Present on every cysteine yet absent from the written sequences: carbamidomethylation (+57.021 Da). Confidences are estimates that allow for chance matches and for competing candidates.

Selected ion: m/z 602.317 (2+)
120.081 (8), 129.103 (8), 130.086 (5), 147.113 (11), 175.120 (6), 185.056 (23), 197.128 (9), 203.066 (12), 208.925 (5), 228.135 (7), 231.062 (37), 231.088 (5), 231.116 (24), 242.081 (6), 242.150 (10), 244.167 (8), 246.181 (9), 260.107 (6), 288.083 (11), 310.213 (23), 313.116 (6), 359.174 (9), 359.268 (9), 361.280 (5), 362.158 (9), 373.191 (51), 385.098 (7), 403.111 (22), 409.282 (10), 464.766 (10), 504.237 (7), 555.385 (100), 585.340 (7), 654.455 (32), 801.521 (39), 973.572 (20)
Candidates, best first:
* DN(+0.98)GDFVPVLVK (prob. 0.95)
Chemical formula: C55H86N12O18
Theoretical neutral mass: 1202.6183 Da
Matched intensity: 65%
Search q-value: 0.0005
Species: Trichoplusia ni
Residues whose order the peaks leave open: D1-N2, P7-V8
Ions assigned: [(120.081, "imm. F"), (129.103, "y1-H2O"), (130.086, "y1-NH3"), (147.113, "y1"), (197.128, "internal VP"), (203.066, "a2"), (231.062, "b2"), (246.181, "y2"), (288.083, "b3"), (310.213, "internal PVL"), (359.268, "y3"), (385.098, "b4-H2O"), (403.111, "b4"), (409.282, "internal VPVL"), (555.385, "y5"), (654.455, "y6"), (801.521, "y7"), (973.572, "y9")]

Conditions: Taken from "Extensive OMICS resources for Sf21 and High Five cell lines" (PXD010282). Species listed for the study: Spodoptera frugiperda and Trichoplusia ni. Sample details: strain: High Five; material: cells; extract: tryptic peptides, high pH reversed-phase prefractionated; method: MaxQuant Andromeda peak list, HCD FTMS. Enzymatic digestion was performed using trypsin. Multiply charged fragments may be listed at their singly charged m/z, since the data were charge-deconvoluted.